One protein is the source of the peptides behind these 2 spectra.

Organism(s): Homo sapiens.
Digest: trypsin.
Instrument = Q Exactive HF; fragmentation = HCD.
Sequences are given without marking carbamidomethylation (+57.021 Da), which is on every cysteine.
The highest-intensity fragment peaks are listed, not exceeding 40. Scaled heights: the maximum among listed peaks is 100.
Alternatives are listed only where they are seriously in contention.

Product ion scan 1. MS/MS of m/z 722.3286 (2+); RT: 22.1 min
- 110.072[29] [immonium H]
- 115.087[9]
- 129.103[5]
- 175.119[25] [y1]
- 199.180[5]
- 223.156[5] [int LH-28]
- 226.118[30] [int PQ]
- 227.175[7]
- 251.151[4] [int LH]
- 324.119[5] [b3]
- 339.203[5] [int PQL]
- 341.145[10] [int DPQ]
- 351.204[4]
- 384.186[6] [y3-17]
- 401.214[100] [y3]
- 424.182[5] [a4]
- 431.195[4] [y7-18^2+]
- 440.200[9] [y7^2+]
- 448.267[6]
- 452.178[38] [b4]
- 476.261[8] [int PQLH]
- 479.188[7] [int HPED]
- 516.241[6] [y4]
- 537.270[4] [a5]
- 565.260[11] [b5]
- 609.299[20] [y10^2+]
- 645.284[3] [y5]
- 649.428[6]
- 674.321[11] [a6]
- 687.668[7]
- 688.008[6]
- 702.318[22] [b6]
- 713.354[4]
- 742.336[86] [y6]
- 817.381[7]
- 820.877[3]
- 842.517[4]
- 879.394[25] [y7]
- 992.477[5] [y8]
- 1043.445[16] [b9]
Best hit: [Gln->pyro-Glu]-QDPQLHPEDPER (almost certain, 99%)

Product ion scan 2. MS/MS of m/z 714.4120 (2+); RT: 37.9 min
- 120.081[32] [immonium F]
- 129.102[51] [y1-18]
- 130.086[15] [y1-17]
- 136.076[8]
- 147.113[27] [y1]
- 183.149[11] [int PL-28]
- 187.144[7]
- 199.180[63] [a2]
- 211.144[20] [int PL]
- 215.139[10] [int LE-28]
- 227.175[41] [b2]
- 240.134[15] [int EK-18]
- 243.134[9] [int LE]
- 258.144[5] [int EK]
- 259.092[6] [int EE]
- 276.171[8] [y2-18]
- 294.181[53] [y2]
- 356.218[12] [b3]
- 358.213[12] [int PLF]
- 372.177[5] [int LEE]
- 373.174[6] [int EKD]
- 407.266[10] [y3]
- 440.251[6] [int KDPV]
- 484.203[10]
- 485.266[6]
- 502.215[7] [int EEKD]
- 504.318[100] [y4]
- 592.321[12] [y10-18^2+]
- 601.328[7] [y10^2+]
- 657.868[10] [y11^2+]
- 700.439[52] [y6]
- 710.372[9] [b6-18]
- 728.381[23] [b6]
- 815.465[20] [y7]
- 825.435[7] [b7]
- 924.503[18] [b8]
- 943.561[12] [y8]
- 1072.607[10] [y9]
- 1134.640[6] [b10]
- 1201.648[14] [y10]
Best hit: LLEEKDPVPLFK (almost certain, 99%)

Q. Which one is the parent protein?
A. Large ribosomal subunit protein bL28m (MRPL28, Q13084).

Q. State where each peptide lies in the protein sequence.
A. QDPQLHPEDPER (172-183), LLEEKDPVPLFK (217-228).

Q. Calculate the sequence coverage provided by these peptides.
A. Residues covered: 24; residues in the protein: 256; coverage: 9%.